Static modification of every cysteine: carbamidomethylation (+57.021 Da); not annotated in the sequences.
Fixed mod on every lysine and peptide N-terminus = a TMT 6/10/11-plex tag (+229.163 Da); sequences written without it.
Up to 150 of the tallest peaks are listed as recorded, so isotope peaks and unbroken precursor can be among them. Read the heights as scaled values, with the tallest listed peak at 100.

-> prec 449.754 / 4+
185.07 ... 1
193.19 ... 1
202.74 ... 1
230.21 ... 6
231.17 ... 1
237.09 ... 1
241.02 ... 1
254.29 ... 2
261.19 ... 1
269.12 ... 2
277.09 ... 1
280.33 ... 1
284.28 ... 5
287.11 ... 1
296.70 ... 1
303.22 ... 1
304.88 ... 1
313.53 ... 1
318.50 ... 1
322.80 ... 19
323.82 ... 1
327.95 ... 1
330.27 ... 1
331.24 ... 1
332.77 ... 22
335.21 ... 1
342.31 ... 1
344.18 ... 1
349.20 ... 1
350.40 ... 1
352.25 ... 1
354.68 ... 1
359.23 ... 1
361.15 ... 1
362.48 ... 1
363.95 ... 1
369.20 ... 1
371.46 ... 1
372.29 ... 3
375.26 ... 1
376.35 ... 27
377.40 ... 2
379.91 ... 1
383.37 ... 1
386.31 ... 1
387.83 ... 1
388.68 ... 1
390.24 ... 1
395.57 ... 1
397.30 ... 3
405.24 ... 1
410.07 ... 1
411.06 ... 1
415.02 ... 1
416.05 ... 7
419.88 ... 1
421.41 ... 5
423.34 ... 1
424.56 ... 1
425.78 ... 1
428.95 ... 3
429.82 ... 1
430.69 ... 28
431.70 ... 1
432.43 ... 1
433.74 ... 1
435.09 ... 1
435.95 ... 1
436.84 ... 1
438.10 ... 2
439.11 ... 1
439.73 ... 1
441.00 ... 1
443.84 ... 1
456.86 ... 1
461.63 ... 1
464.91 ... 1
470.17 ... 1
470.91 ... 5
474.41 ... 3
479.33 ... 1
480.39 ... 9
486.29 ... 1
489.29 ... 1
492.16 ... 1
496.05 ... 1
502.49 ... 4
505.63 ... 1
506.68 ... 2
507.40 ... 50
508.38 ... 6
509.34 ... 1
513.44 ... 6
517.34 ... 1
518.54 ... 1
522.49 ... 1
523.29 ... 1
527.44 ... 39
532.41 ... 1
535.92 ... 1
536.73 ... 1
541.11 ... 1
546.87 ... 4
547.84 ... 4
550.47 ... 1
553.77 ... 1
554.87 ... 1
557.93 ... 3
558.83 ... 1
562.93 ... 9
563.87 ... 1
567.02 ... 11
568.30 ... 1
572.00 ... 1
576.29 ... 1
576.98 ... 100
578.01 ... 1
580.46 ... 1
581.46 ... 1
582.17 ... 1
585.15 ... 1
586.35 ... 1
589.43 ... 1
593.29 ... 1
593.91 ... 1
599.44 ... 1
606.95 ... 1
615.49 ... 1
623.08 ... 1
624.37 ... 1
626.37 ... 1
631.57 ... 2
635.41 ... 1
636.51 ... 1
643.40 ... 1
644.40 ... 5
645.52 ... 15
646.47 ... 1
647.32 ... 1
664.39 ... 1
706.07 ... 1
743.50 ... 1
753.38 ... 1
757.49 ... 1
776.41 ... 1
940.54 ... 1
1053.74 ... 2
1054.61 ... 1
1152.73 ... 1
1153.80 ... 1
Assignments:
* 322.80 = y3++
* 332.77 = b3++
* 376.35 = y1
* 377.40 = y1 M+1
* 397.30 = b4++
* 428.95 = y5++
* 430.69 = b8+++
* 470.91 = b5++
* 474.41 = b9+++
* 502.49 = y6++
* 507.40 = y2
* 508.38 = y2 M+1
* 527.44 = b6++
* 557.93 = y7-H2O++
* 567.02 = y7++
* 576.98 = b7++
* 644.40 = y3
* 645.52 = b8++
* 1053.74 = b6
* 1054.61 = b6 M+1
Proposed peptide: RYDEFLVHMK
Chance of being right: 99%
Runners-up: none in contention
Modifications: only the fixed ones | Elemental formula: C77[13C]8H132N18[15N]2O20S | Monoisotopic mass: 1794.9857 Da | Explained intensity: 75% | Cleavages seen: 7 of 9

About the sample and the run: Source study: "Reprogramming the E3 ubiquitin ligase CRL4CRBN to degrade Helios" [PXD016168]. Species: Homo sapiens. Sample conditions: run type: fraction series; strain: Jurkat; material: cells; health: T-cell acute lymphoblastic leukemia cell line; time: 4 hours; tmt channels: vehicle (DMSO) x3, ALV1 1 µM, ALV2 1 µM; fraction: 16. Digestion: trypsin. Peptides were fragmented with CID and the spectra were recorded on Orbitrap Fusion Lumos. Low-resolution MS/MS; allow 0.5 m/z on fragment masses.